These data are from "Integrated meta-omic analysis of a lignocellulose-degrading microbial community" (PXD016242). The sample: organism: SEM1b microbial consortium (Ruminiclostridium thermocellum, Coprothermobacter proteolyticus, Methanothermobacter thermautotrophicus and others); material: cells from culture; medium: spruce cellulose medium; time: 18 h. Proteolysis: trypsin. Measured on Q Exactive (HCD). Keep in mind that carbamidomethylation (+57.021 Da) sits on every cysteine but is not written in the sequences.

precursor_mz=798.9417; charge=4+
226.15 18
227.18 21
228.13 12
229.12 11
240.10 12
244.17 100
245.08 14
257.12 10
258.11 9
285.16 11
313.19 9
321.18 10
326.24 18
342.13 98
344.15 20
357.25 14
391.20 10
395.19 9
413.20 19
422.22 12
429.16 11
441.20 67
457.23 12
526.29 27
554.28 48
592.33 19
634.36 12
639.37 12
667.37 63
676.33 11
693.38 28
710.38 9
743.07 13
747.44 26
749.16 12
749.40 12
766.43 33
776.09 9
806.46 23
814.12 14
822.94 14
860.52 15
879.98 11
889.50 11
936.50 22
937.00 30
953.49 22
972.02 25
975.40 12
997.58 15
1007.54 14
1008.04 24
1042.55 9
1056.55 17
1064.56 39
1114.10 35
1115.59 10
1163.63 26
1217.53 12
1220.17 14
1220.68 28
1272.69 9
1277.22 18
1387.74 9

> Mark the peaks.
244.17 y2
357.25 y3
634.36 y5
747.44 y6
860.52 y7
997.58 y8
1387.74 y11
822.94 y13^2
936.50 y15^2
972.02 y16^2
1007.54 y17^2
1064.56 y18^2
1114.10 y19^2
743.07 y19^3
1163.63 y20^2
776.09 y20^3
1220.17 y21^2
413.20 b4
226.15 y2-H2O
395.19 b4-H2O
257.12 int(NAA)
285.16 int(VNA)
313.19 int(VVN)
326.24 int(VLL)
342.13 int(PDE)
344.15 int(DEV)
391.20 int(KDF)
429.16 int(SPDE)
441.20 int(PDEV)
457.23 int(DEVL)
554.28 int(PDEVL)
667.37 int(PDEVLL)
937.00 y15^2+i
1008.04 y17^2+i
1220.68 y21^2+i

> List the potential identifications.
LSPDEVLLVVNAANIEKDFQHILNYLPK [99%]

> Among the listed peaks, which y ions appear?
y2, y3, y5, y6, y7, y8, y11, y13, y15, y16, y17, y18, y19, y20 and y21.

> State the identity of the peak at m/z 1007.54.
That peak, m/z 1007.54, is y17^2: the last 17 residues (AANIEKDFQHILNYLPK), charge 2+.

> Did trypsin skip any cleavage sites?
Yes; the enzyme missed 1, after K17.